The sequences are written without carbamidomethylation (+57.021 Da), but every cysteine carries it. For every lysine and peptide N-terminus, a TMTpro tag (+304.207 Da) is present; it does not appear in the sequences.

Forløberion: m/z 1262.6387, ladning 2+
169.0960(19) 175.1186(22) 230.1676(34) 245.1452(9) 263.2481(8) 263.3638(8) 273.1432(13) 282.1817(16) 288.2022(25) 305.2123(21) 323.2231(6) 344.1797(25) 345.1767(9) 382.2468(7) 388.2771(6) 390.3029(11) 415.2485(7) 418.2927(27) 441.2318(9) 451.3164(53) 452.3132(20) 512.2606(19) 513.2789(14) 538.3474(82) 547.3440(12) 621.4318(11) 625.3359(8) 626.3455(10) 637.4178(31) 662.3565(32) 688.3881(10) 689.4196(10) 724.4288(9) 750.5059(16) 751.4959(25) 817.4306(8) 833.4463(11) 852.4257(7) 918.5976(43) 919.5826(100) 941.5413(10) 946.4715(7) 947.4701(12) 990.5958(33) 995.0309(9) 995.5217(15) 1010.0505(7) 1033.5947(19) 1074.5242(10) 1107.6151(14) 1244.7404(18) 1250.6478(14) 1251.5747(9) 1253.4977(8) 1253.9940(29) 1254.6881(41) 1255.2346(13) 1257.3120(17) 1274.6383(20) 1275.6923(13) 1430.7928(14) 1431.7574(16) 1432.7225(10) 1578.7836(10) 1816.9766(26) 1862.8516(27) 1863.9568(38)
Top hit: IEDGNNFGVSIQEETVAELR - confident
Modified residues: only the fixed ones | Theoretical neutral mass: 2523.2778 Da | Residues whose order the peaks leave open: G4-N6, F7-V9, S10-I11, T15-E18
Fragment assignments: {"y1": 175.1186, "y2": 288.2022, "cleaved tag": 305.2123, "a1": 390.3029, "b1": 418.2927, "b2": 547.3440, "b3": 662.3565, "y6": 688.3881, "y7": 817.4306, "y8": 946.4715, "b6": 947.4701, "y9": 1074.5242, "b9": 1250.6478, "y11": 1274.6383, "b11-H2O": 1432.7225, "b12": 1578.7836}

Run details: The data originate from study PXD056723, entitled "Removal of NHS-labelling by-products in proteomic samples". The study's record names Homo sapiens and Bos taurus. Conditions of this sample: strain: Expi293; material: cell line tryptic peptides; treatment: Tris quench. The sample was digested using trypsin. Instrument used: Orbitrap Ascend. Fragmentation used: HCD.